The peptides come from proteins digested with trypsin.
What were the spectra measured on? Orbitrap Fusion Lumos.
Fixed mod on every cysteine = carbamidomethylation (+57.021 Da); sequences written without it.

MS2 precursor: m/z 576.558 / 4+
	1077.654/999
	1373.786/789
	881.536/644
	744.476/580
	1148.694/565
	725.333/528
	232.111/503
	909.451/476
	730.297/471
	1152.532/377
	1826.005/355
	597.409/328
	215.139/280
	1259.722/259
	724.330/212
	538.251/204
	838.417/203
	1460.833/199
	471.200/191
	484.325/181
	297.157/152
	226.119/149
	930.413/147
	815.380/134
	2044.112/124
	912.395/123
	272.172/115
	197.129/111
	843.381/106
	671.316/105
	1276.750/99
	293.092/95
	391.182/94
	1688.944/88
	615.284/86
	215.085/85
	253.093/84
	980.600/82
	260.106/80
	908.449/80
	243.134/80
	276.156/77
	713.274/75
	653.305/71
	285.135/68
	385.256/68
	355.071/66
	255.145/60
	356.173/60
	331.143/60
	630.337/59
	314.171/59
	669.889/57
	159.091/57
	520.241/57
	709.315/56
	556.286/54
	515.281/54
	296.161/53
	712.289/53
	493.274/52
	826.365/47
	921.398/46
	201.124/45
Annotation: {"272.172": "y2 +PR", "385.256": "y3 +I", "484.325": "y4 +V", "597.409": "y5 +L", "744.476": "y6 +F", "881.536": "y7 +H", "980.600": "y8 +V", "1077.654": "y9 +P", "1148.694": "y10 +A", "1276.750": "y11 +Q", "1460.833": "y13 +SP", "1688.944": "y15 +DI", "1826.005": "y16 +H", "2044.112": "y18 +AF", "260.106": "b2 +CV", "331.143": "b3 +A", "730.297": "b6 +FHD", "843.381": "b7 +I", "930.413": "b8 +S", "255.145": "y2-NH3", "1259.722": "y11-NH3", "712.289": "b6-H2O", "912.395": "b8-H2O", "653.305": "b12-H2O²⁺", "232.111": "a2", "197.129": "int(PV)", "201.124": "int(IS)", "226.119": "int(PQ)", "253.093": "int(HD)", "285.135": "int(FH)", "297.157": "int(PQA)", "356.173": "int(AFH)", "471.200": "int(AFHD)", "493.274": "int(PQAPV)", "630.337": "int(PQAPVH)"}
Leading candidate: CVAFHDISPQAPVHFLVIPR
Certainty: high
Competing matches: none found
Modifications: only the fixed ones
Chemical formula: C107H163N29O26S
Monoisotopic mass: 2302.2045 Da
Cleavages seen: 17 of 19
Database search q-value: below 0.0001
Protein match: HIT domain-containing protein (g.10956, A0A1B6FZC2)
Precursor neutral mass: 2302.203 Da
Looks chimeric with: EIALWFDEK [z=2] - b2 243.134, y2 276.156, b3 314.171, y3 391.182, y4 538.251, y5 724.330, y7 908.449